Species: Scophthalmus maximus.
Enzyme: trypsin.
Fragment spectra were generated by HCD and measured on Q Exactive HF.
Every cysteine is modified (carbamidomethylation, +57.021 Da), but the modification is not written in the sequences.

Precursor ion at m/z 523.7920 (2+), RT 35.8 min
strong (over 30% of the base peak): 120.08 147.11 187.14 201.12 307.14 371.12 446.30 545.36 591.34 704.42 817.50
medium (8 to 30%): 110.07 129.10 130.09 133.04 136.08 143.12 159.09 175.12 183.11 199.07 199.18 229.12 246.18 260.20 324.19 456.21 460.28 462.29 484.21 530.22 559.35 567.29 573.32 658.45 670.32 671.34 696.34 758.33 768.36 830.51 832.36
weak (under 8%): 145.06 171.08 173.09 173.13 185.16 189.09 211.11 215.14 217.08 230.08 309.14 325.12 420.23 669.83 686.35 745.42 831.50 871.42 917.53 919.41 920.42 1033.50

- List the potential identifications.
  ESGDLVSVLK
Match confidence: 99%

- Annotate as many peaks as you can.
  129.10 y1-H2O, 130.09 y1-NH3, 147.11 y1, 189.09 a2, 199.07 b2-H2O, 217.08 b2, 260.20 y2, 371.12 b4-H2O, 446.30 y4, 484.21 b5-H2O, 545.36 y5, 658.45 y6, 917.53 y9
Likely also present: DIEREDIEFICK, charge 3, m/z 522.92; its peaks: 229.12 b2, 307.14 y2, 420.23 y3, 567.29 y4, 696.34 y5, 758.33 b6, 871.42 b7